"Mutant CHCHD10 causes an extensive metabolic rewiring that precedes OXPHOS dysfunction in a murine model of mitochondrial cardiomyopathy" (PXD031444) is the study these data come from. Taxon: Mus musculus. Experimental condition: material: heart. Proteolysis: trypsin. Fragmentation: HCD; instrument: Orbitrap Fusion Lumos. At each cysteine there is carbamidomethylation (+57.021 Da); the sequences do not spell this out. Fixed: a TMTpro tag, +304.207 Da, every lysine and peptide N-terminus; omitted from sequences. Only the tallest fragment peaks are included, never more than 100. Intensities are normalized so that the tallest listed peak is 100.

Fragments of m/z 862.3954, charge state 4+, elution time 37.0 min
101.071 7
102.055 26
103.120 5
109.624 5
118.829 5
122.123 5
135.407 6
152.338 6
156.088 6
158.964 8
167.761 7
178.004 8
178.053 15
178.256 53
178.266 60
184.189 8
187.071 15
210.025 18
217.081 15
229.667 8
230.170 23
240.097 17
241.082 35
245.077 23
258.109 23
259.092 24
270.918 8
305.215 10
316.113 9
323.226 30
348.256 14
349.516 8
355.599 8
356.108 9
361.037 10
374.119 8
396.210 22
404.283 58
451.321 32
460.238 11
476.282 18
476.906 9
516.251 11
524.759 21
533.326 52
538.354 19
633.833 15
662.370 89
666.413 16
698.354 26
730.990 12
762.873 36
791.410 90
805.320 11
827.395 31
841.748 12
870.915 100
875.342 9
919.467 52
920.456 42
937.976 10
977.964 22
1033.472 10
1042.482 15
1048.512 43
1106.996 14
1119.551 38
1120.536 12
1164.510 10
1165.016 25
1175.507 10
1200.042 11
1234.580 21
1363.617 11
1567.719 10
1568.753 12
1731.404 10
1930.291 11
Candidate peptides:
1) VEEEQEADEEDVSEEEAEDREGASK [0.99]
PTMs: only the fixed ones
Calculated mass: 3445.5626 Da
Mass error: -2.9 ppm
Bonds covered: 20 of 24
Protein match: Thioredoxin-related transmembrane protein 1 (Tmx1, Q8VBT0)
Location: 233-257
Species: Mus musculus
Precursor neutral mass: 3445.552 Da
Residues whose order the peaks leave open: A17-D19, R20-E21, G22-A23
Ions assigned: 451.32 -> y_1; 538.35 -> y_2; 666.41 -> y_4; 476.28 -> y_6++; 633.83 -> y_9++; 698.35 -> y_10++; 762.87 -> y_11++; 827.40 -> y_12++; 870.92 -> y_13++; 920.46 -> y_14++; 977.96 -> y_15++; 1042.48 -> y_16++; 1107.00 -> y_17++; 1164.51 -> y_18++; 1200.04 -> y_19++; 404.28 -> b_1; 533.33 -> b_2; 662.37 -> b_3; 791.41 -> b_4; 919.47 -> b_5; 1048.51 -> b_6; 1119.55 -> b_7; 1234.58 -> b_8; 1363.62 -> b_9; 1033.47 -> y_16-H2O++; 187.07 -> internal AD; 217.08 -> internal SE; 240.10 -> internal EQ-H2O; 241.08 -> internal EE-H2O; 245.08 -> internal DE; 258.11 -> internal EQ; 259.09 -> internal EE; 316.11 -> internal EAD; 356.11 -> internal DEE-H2O; 374.12 -> internal DEE; 101.07 -> imm Q; 102.06 -> imm E; 305.22 -> cleaved tag; 1165.02 -> y_18++ isotope